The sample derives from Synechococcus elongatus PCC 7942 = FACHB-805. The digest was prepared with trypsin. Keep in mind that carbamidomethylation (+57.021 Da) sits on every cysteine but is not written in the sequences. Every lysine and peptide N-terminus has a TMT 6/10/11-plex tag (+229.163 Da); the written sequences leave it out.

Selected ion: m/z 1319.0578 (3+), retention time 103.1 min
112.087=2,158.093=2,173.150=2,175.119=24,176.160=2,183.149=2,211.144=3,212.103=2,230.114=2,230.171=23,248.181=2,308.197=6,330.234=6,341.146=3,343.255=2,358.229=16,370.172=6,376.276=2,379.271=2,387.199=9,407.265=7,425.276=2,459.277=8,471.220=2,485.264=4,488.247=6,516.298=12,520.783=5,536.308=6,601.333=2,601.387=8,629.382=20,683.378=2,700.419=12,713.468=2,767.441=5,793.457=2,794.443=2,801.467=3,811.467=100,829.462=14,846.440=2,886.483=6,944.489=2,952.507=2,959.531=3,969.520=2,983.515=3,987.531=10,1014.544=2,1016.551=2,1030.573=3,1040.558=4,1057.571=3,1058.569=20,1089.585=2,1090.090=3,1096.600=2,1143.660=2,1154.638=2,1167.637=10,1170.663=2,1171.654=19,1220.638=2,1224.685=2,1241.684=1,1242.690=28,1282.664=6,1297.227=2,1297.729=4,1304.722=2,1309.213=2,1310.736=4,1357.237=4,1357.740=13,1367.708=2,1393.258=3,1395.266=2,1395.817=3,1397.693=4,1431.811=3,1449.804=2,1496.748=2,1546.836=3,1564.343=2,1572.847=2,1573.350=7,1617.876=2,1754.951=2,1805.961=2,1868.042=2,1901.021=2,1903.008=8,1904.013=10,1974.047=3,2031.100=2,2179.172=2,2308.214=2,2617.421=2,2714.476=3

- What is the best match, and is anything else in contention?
  QTGIAEGTAIAPPLVEFYLKDDALGDPLLTPDR
Reliability: near certain, 99%

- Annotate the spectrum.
  175.12 → y(1)
387.20 → y(3)
488.25 → y(4)
601.33 → y(5)
811.47 → y(7)
983.52 → y(9)
1096.60 → y(10)
1167.64 → y(11)
1282.66 → y(12)
1397.69 → y(13)
1754.95 → y(14)
1868.04 → y(15)
2031.10 → y(16)
1089.59 → y(17)^2+
1357.24 → y(22)^2+
358.23 → b(1)
459.28 → b(2)
516.30 → b(3)
629.38 → b(4)
700.42 → b(5)
829.46 → b(6)
886.48 → b(7)
987.53 → b(8)
1058.57 → b(9)
1171.65 → b(10)
1242.69 → b(11)
1572.85 → b(26)^2+
158.09 → y(1)-NH3
370.17 → y(3)-NH3
471.22 → y(4)-NH3
793.46 → y(7)-H2O
794.44 → y(7)-NH3
969.52 → b(8)-H2O
1040.56 → b(9)-H2O
1224.69 → b(11)-H2O
1564.34 → b(26)-NH3^2+
330.23 → a(1)
601.39 → a(4)
801.47 → a(6)
959.53 → a(8)
1030.57 → a(9)
1143.66 → a(10)
183.15 → internal PL-CO
211.14 → internal PL
212.10 → internal GTA-H2O
230.11 → internal GTA
308.20 → internal PPL
407.27 → internal PPLV
425.28 → internal PLLT
536.31 → internal PPLVE
683.38 → internal PPLVEF
112.09 → imm. R-NH3
230.17 → tag ion
1090.09 → y(17)^2+ isotope
1357.74 → y(22)^2+ isotope

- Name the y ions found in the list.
  y1, y3, y4, y5, y7, y9, y10, y11, y12, y13, y14, y15, y16, y17 and y22.